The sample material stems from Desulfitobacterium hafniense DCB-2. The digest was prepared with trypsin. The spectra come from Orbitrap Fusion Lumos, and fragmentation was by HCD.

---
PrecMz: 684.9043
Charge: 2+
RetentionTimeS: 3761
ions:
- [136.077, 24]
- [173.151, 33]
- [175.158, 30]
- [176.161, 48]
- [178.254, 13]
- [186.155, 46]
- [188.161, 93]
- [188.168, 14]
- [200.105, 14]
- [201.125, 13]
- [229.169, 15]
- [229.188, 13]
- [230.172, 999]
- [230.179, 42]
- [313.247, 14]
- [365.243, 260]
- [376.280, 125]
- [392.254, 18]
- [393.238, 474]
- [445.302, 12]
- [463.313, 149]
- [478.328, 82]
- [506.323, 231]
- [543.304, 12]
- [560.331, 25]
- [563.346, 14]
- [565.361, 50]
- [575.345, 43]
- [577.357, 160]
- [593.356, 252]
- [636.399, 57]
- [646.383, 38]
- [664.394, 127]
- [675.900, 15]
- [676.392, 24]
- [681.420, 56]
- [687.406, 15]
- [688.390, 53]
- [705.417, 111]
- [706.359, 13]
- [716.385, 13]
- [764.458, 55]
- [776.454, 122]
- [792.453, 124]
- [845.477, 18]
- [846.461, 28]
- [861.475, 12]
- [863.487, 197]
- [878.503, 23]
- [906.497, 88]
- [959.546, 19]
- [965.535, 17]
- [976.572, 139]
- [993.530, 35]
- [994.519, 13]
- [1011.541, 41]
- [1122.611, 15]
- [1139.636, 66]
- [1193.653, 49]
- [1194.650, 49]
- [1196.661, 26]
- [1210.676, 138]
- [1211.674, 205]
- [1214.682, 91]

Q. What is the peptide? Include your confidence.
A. (tmt)-YLSAQNSK(tmt)
Confidence in the match: 0.99
Lower-ranked matches: n/a

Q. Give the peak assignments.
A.
136.077: imm Y
200.105: AQ internal
201.125: LS internal
230.172: tag ion
365.243: a1
376.280: y1
393.238: b1
445.302: y2-H2O
463.313: y2
478.328: a2
506.323: b2
560.331: y3-NH3
565.361: a3
575.345: b3-H2O
577.357: y3
593.356: b3
636.399: a4
646.383: b4-H2O
664.394: b4
675.900: prec-H2O^2
676.392: prec-NH3^2
687.406: y4-H2O
688.390: y4-NH3
705.417: y4
764.458: a5
776.454: y5
792.453: b5
845.477: y6-H2O
846.461: y6-NH3
863.487: y6
878.503: a6
906.497: b6
959.546: y7-NH3
965.535: a7
976.572: y7
993.530: b7

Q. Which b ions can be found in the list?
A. b1, b2, b3, b4, b5, b6 and b7.

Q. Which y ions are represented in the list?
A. y1, y2, y3, y4, y5, y6 and y7.

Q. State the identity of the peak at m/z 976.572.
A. The peak at m/z 976.572 is y7: the last 7 residues (LSAQNSK), charge 1+.